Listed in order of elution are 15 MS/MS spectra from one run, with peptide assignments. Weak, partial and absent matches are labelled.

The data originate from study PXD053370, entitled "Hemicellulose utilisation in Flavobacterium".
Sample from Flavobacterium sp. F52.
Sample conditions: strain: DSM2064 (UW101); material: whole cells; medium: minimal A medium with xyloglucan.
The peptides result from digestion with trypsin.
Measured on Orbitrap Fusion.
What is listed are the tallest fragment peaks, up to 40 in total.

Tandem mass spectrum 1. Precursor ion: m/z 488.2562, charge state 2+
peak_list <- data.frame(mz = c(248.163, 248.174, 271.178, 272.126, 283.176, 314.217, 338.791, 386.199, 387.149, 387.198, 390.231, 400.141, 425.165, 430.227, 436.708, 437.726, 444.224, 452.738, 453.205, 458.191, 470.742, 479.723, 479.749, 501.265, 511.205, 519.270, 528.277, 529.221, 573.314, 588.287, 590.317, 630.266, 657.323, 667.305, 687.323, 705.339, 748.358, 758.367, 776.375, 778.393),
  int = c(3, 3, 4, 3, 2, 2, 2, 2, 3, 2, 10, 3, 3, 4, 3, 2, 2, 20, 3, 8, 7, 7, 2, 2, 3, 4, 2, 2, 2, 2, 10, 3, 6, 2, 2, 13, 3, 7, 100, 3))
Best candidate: AKADAEAATK - almost certain, 99%
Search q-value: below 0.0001
Peak assignments:
ion	m/z
y2+	248.16
y4+	390.23
y5+	519.27
y6+	590.32
y7+	705.34
y8+	776.38
y9++	452.74
b3+	271.18
b4+	386.20
b7+	657.32
y5-H2O+	501.27
y7-H2O+	687.32
y8-H2O+	758.37
y9-NH3++	444.22
precursor-NH3++	479.75
int AEA	272.13
int ADAE	387.15

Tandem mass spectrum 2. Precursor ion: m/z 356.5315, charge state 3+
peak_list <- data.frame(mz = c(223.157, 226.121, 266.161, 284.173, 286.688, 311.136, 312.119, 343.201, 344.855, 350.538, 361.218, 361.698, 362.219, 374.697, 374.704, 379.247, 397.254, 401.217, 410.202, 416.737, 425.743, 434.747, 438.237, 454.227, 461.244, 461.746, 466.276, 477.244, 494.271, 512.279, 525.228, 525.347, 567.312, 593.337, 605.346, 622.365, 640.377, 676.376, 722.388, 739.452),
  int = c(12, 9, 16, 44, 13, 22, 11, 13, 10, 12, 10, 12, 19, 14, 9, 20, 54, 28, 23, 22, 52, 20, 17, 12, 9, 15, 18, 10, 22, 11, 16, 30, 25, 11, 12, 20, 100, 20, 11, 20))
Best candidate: QAEVDKLHK - almost certain, 99%
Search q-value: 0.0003; Protein: Ribonuclease Y (rny, A0A444VW74)
Peak assignments:
ion	m/z
y2+	284.17
y3+	397.25
y4+	525.35
y5+	640.38
y6+	739.45
y7++	434.75
b8++	461.24
y2-H2O+	266.16
y3-H2O+	379.25
y5-H2O+	622.37
y6-H2O++	361.22
y7-H2O++	425.74
y8-NH3++	461.75
b3-H2O+	311.14
b3-NH3+	312.12
b4-H2O+	410.20
b5-H2O+	525.23
int DKLH	494.27

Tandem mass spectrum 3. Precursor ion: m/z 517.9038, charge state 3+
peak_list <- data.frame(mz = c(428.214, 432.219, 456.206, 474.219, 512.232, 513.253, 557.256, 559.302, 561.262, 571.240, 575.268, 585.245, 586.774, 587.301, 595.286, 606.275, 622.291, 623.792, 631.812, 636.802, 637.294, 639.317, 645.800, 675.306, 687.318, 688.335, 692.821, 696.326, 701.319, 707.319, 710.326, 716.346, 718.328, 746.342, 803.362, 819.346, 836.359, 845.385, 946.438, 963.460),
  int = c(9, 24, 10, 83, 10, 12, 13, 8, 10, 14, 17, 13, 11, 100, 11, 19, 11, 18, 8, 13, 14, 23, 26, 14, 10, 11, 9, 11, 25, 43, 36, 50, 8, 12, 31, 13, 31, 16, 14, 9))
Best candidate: KTEDLEETKDTEN - almost certain, 99%
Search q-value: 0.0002
Peak assignments:
ion	m/z
y5+	606.28
y6+	707.32
y7+	836.36
b4+	474.22
b5+	587.30
b6+	716.35
b7+	845.39
b8+	946.44
b10++	595.29
b11++	645.80
b12++	710.33
y7-NH3+	819.35
b4-H2O+	456.21
b10-NH3++	586.77
b11-H2O++	636.80
b11-NH3++	637.29
b12-H2O++	701.32
precursor-NH3+++	512.23

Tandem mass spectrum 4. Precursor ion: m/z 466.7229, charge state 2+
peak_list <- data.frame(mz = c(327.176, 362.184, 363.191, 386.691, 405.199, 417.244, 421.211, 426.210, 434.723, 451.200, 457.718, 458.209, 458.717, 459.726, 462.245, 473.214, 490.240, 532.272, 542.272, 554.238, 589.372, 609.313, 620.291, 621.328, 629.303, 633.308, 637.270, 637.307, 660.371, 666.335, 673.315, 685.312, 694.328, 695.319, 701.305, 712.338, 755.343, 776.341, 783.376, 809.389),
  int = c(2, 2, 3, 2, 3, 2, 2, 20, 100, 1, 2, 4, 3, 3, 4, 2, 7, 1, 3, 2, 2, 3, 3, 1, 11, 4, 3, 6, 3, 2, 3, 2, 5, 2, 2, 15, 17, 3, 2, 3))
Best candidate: RM(+15.99)SYFGR - highly likely, 90%
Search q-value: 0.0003
Peak assignments:
ion	m/z
y4+	542.27
y5+	629.30
y6+	776.34
b4+	554.24
b5+	701.31
y3-NH3+	362.18
y6-CH4SO+	712.34
b3-CH4SO+	327.18
b4-CH4SO+	490.24
b5-CH4SO+	637.31
b6-CH4SO+	694.33
a5+	673.32
precursor-CH4SO++	434.72
precursor-H2O++	457.72
precursor-NH3++	458.21

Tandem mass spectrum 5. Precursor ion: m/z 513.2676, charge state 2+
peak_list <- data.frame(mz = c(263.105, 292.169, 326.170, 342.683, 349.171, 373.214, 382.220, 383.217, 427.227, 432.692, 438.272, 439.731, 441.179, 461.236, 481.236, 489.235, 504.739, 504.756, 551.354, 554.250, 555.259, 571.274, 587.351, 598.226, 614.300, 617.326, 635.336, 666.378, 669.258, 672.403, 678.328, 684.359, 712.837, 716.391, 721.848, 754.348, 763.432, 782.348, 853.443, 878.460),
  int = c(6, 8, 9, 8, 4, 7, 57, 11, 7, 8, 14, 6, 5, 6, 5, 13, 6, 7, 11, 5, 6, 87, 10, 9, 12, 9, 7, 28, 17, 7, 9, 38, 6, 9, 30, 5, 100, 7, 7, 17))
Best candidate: FDPDIYKK - almost certain, 99%
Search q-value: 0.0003
Peak assignments:
ion	m/z
y3+	438.27
y4+	551.35
y5+	666.38
y6+	763.43
y6++	382.22
y7+	878.46
y7++	439.73
b2+	263.11
y6-H2O++	373.21
precursor-NH3++	504.76
int PDI	326.17
int PDIY	489.24
int PDIYK	617.33

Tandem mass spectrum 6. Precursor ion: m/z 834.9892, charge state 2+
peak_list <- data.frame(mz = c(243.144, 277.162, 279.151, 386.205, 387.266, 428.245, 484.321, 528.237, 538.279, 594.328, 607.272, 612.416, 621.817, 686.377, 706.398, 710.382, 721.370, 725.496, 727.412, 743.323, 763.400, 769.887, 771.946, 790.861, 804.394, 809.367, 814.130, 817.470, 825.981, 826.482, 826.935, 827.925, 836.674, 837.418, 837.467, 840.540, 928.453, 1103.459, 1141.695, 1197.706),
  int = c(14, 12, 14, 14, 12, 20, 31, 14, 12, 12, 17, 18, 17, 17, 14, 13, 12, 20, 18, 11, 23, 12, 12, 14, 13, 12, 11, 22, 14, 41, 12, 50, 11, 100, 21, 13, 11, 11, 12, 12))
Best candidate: KTNQGTSINLKPIVR - highly likely, 90%
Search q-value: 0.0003; Protein: DNA-directed RNA polymerase subunit beta (rpoB, A0A444W1D3)
Peak assignments:
ion	m/z
y3+	387.27
y4+	484.32
y5+	612.42
y6+	725.50
precursor-H2O++	825.98
precursor-NH3++	826.48

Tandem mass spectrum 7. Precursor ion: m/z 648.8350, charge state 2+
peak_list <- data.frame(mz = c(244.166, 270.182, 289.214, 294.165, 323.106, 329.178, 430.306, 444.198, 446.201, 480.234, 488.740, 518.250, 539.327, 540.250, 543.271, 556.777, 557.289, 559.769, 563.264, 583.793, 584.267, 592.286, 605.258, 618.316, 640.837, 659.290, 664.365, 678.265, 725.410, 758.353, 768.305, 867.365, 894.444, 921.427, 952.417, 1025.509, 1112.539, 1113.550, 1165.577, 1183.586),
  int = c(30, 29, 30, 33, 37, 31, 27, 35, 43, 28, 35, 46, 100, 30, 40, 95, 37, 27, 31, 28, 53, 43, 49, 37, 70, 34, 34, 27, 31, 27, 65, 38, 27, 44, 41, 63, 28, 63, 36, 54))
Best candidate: IASGENWGHVKV - almost certain, 99%
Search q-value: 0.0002
Peak assignments:
ion	m/z
y5+	539.33
y6+	725.41
y9+	1025.51
y10+	1112.54
y10++	556.78
y11+	1183.59
y11++	592.29
b4+	329.18
b7+	758.35
b9+	952.42
y11-H2O+	1165.58
y11-NH3++	583.79
a3+	244.17
int WGHV	480.23

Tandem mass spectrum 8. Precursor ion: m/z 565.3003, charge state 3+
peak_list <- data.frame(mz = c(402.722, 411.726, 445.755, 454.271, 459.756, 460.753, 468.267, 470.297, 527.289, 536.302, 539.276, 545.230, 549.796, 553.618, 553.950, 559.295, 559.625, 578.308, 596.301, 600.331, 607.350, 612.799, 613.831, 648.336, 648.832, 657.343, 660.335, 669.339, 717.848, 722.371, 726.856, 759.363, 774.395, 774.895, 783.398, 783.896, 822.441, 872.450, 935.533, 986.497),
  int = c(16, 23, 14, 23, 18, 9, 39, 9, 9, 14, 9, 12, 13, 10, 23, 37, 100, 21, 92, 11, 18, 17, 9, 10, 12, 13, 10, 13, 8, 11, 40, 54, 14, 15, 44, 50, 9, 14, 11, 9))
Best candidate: KLDLHTNLYGASFSK - almost certain, 99%
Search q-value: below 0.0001
Peak assignments:
ion	m/z
y5+	539.28
y6+	596.30
y7+	759.36
y8+	872.45
y9+	986.50
y11++	612.80
y12++	669.34
y13++	726.86
y14++	783.40
b4+	470.30
b5+	607.35
b7+	822.44
b7++	411.73
b8+	935.53
b8++	468.27
b9++	549.80
b10++	578.31
b11++	613.83
b12++	657.34
b14++	774.40
y12-H2O++	660.34
y13-H2O++	717.85
y14-NH3++	774.90
b7-H2O++	402.72
b8-NH3++	459.76
b12-H2O++	648.34
b12-NH3++	648.83
b13-NH3++	722.37
precursor-H2O+++	559.30
precursor-NH3+++	559.63
y14++ M+1	783.90

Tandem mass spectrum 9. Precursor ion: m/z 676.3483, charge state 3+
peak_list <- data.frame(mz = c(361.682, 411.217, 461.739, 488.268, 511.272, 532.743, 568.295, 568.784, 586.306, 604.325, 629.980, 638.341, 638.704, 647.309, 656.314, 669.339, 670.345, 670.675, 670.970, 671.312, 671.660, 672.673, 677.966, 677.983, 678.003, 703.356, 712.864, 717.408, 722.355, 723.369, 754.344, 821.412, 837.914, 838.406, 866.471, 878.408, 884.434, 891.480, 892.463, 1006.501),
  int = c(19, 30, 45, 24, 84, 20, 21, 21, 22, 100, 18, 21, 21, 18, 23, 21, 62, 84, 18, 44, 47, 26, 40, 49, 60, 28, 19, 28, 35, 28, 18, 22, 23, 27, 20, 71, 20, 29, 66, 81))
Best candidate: DKNNLHVTVDSSITNELK - almost certain, 99%
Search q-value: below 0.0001
Peak assignments:
ion	m/z
y5+	604.33
y6+	717.41
y8+	891.48
y9+	1006.50
y16++	892.46
b6+	722.36
b6++	361.68
b7+	821.41
b7++	411.22
b8++	461.74
b9++	511.27
b10++	568.78
b16++	884.43
y13-H2O++	712.86
b12-NH3++	647.31
b13-H2O++	703.36
precursor-H2O+++	670.35
precursor-NH3+++	670.68

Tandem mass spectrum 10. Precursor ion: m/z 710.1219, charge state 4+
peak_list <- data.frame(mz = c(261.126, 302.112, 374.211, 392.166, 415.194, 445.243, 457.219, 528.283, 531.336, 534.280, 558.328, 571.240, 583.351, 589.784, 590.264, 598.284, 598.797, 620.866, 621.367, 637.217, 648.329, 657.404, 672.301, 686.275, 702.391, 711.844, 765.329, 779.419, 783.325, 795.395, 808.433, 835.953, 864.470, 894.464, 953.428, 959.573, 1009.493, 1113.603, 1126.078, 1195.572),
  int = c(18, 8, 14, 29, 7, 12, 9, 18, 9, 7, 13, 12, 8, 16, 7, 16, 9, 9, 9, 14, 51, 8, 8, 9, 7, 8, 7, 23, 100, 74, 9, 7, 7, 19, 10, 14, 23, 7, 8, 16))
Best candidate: TLPYIALVTKPGVTMADLGIPDDGDHK - about even, 60%
Peak assignments:
ion	m/z
y5+	571.24
y6+	686.28
y7+	783.33
y7++	392.17
y9+	953.43
int PYIA	445.24
int PYIAL	558.33
int PDDGDH	637.22

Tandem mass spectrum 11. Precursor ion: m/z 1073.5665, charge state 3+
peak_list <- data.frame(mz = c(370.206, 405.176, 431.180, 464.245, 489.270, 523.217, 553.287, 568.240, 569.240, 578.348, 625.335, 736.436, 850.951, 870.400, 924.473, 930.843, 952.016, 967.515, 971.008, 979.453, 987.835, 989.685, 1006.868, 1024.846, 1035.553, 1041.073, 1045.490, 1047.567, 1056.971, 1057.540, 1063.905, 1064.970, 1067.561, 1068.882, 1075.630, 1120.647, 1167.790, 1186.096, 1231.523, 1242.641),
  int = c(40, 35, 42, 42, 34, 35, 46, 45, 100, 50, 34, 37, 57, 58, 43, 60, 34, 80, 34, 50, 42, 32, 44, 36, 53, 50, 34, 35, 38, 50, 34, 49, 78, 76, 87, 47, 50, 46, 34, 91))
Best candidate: DSEVHPNTVPIILGLDVTGSMGHIPHELIK - about even, 60%
Peak assignments:
ion	m/z
y6+	736.44
b4+	431.18
b5+	568.24
b9+	979.45
b16++	850.95
b19-NH3++	971.01
precursor-H2O+++	1067.56

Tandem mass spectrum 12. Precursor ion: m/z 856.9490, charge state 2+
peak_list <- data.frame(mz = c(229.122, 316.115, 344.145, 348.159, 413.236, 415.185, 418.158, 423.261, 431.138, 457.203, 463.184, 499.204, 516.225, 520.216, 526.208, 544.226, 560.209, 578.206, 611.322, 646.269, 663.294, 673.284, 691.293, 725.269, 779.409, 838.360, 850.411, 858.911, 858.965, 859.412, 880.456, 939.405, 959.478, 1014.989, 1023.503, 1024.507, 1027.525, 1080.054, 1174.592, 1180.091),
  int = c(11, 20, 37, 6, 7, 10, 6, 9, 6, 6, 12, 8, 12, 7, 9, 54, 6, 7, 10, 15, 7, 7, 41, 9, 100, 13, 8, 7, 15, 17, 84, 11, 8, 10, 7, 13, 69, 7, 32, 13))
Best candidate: LPLTDVTIMAYNSFK - about even, 60% / GGGTVFGPRPRSYSFK - less likely, 15%
Peak assignments for the first candidate: nothing assigned

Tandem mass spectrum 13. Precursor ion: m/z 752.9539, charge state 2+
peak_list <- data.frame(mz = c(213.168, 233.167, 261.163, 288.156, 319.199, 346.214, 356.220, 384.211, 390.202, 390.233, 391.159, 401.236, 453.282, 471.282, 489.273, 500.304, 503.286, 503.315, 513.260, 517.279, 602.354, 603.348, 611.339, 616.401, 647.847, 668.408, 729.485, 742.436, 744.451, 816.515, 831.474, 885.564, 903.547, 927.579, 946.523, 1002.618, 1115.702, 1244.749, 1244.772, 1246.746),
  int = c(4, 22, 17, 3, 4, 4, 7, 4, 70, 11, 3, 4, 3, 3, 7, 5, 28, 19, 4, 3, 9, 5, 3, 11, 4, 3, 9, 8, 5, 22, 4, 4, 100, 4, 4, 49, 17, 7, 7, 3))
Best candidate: FIELVSSLILATAK - almost certain, 99%
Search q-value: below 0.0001
Peak assignments:
ion	m/z
y3+	319.20
y4+	390.23
y5+	503.32
y6+	616.40
y7+	729.49
y8+	816.52
y9+	903.55
y10+	1002.62
y11+	1115.70
y12+	1244.75
b2+	261.16
b3+	390.20
b4+	503.29
b5+	602.35
a2+	233.17
int SSL	288.16
int IEL	356.22
int SSLI	401.24

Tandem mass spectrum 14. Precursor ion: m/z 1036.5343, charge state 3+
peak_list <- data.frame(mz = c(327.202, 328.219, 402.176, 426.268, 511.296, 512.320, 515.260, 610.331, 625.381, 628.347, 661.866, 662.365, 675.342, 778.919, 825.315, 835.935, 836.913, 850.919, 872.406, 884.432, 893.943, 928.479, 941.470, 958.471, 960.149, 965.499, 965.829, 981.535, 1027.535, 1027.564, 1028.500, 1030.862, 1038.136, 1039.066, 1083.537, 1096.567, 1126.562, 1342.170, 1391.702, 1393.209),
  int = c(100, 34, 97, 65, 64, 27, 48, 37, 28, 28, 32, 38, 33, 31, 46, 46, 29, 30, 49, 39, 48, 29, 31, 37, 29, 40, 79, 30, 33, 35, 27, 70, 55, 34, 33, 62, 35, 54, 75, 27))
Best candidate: NVIVSETISHIEDNFSLLDDELLHNIK - highly likely, 90%
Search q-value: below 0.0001
Peak assignments:
ion	m/z
y4+	511.30
y8+	981.54
y9+	1096.57
y11++	661.87
y13++	778.92
y14++	835.94
y19++	1126.56
y25+++	965.50
b3+	327.20
b4+	426.27
b16-H2O++	884.43
b17-NH3++	941.47
precursor-NH3+++	1030.86
y11++ M+1	662.37
y25+++ M+1	965.83

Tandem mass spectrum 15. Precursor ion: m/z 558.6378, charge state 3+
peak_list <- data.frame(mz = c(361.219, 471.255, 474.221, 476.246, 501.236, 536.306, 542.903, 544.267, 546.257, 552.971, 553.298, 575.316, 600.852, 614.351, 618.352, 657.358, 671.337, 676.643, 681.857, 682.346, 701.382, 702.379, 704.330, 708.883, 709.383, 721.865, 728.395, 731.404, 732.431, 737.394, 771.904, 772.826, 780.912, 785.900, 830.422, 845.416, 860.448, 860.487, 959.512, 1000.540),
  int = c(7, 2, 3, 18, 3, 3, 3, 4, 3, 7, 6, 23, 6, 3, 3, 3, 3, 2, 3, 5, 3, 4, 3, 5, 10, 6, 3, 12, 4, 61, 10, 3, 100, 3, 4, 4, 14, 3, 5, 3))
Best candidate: ISGSELKVEGVVDVSR - almost certain, 99%
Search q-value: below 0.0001
Peak assignments:
ion	m/z
y3+	361.22
y4+	476.25
y5+	575.32
y7+	731.40
y8+	860.45
y9+	959.51
y11++	600.85
y13++	708.88
y14++	737.39
y15++	780.91
b5+	474.22
b10+	1000.54
b13++	657.36
y9-H2O++	471.26
y14-H2O++	728.40
y15-H2O++	771.90
precursor-NH3+++	552.97